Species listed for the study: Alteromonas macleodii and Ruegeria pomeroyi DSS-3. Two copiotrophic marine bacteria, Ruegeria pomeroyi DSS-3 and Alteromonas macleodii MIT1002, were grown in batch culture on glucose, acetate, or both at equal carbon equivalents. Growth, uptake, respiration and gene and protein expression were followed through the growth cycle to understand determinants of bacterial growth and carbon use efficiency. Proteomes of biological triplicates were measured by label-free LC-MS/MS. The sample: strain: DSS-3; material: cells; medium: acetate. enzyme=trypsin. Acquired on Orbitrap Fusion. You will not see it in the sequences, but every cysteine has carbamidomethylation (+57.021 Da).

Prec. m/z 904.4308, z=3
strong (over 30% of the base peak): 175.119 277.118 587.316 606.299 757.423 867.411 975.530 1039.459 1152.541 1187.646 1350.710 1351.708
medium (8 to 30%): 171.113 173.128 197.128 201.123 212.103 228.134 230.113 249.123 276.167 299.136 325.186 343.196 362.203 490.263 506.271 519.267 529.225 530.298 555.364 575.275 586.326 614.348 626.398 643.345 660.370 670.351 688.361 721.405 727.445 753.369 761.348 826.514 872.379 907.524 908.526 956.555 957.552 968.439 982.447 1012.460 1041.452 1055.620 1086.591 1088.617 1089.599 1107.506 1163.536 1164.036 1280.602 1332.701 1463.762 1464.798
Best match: FEAGLGLPNSTETNQLGDNFSGWTR
Confidence: 0.99
Intensity explained: 36%
Species: Ruegeria pomeroyi
Neutral mass: 2710.271 Da
Residues the ladder does not order: F1-E2, A3-L7, P8-N14, G17-D18, G22-W23
Peaks accounted for: {"y1": 175.119, "y2": 276.167, "y4": 519.267, "y5": 606.299, "y6": 753.369, "y7": 867.411, "y9": 1039.459, "y10": 1152.541, "y11": 1280.602, "y18++": 1012.460, "b2": 277.118, "b7": 688.361, "b7-H2O": 670.351, "a2": 249.123, "a7": 660.370, "GLG internal": 228.134, "PNS internal": 299.136, "LPN internal": 325.186, "PNSTE internal": 529.225}